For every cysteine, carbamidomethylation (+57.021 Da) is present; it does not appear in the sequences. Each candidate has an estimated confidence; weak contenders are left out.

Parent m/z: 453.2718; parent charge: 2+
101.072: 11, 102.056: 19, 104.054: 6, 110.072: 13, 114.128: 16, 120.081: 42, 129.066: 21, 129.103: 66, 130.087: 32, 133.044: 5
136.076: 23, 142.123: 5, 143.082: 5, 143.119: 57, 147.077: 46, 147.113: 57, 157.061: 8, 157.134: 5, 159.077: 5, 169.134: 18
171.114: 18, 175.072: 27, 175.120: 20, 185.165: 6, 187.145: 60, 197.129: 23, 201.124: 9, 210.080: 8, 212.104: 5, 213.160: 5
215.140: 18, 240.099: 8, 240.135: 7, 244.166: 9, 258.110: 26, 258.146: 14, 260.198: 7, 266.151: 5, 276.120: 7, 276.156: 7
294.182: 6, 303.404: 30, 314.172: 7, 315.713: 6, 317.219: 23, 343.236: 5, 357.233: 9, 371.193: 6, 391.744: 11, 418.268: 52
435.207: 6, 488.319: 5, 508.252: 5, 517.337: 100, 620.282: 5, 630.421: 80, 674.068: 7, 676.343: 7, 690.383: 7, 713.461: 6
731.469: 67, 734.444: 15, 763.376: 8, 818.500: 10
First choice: SSTLVTGLK (0.99)
Modified residues: none; Molecular formula: C39H72N10O14; Precursor error: +6.7 ppm; Share of listed intensity explained: 70%; Protein match: Large ribosomal subunit protein mL50 (mRpL50, Q9V3E3); Residues: 166-174; Species: Drosophila melanogaster; Neutral mass: 904.529 Da; Order not fixed by the main ion series: none
Peak labels:
101.072: 11 ?, 102.056: 19 ?, 104.054: 6 ?, 110.072: 13 ?, 114.128: 16 ?, 120.081: 42 ?, 129.066: 21 ?, 129.103: 66 y1-18, 130.087: 32 y1-17, 133.044: 5 ?
136.076: 23 ?, 142.123: 5 ?, 143.082: 5 ?, 143.119: 57 internal GL-28, 147.077: 46 a2, 147.113: 57 y1, 157.061: 8 b2-18, 157.134: 5 ?, 159.077: 5 internal TG, 169.134: 18 ?
171.114: 18 internal GL, 175.072: 27 b2, 175.120: 20 ?, 185.165: 6 internal LV-28, 187.145: 60 internal TL-28, 197.129: 23 internal TL-18, 201.124: 9 y4-17^2, 210.080: 8 ?, 212.104: 5 ?, 213.160: 5 internal LV
215.140: 18 internal TL, 240.099: 8 ?, 240.135: 7 internal VTG-18, 244.166: 9 ?, 258.110: 26 b3-18, 258.146: 14 internal VTG, 260.198: 7 y2, 266.151: 5 ?, 276.120: 7 b3, 276.156: 7 ?
294.182: 6 ?, 303.404: 30 ?, 314.172: 7 ?, 315.713: 6 y6^2, 317.219: 23 y3, 343.236: 5 ?, 357.233: 9 y7-18^2, 371.193: 6 b4-18, 391.744: 11 ?, 418.268: 52 y4
435.207: 6 ?, 488.319: 5 ?, 508.252: 5 ?, 517.337: 100 y5, 620.282: 5 ?, 630.421: 80 y6, 674.068: 7 ?, 676.343: 7 ?, 690.383: 7 ?, 713.461: 6 y7-18
731.469: 67 y7, 734.444: 15 ?, 763.376: 8 ?, 818.500: 10 y8

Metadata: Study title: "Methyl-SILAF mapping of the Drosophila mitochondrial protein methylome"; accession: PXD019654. In terms of species, the sample is from Drosophila melanogaster. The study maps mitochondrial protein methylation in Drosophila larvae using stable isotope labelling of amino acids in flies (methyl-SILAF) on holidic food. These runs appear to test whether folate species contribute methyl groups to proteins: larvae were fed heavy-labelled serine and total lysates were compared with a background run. Enzyme: trypsin. Method used for fragmentation: HCD.